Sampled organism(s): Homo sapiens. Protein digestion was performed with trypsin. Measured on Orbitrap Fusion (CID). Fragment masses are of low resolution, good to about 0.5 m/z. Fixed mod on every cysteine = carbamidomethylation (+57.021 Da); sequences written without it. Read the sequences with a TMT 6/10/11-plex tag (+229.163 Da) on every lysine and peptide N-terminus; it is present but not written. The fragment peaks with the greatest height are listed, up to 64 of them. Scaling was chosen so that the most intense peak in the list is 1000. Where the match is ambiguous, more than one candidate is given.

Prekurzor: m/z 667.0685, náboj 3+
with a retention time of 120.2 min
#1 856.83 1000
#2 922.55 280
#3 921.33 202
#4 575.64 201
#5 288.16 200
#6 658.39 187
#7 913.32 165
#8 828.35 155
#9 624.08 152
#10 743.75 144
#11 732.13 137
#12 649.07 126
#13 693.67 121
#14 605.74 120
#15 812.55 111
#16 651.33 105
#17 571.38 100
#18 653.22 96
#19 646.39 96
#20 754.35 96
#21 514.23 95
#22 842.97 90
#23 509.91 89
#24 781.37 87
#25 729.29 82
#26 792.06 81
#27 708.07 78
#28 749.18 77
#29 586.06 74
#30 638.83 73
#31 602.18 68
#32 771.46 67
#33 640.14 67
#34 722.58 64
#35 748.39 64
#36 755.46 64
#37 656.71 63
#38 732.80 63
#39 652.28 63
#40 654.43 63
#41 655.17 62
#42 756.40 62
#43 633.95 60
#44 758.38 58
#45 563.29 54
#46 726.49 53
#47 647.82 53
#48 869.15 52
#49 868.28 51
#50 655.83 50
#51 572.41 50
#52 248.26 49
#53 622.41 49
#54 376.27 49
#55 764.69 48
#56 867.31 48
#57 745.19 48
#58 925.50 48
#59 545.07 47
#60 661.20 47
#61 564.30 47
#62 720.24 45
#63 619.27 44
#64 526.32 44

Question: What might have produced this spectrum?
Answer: DLLLQLYLQRPELR
ID confidence: 99%

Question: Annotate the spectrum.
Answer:
  288.16 y2
  514.23 y4
  571.38 b3
  572.41 b3 isotope
  658.39 y10²⁺
  743.75 b10²⁺
  771.46 y12²⁺
  781.37 y6-NH3
  792.06 b11²⁺
  812.55 b5
  828.35 y13²⁺
  856.83 b12²⁺
  913.32 b13²⁺
  925.50 b6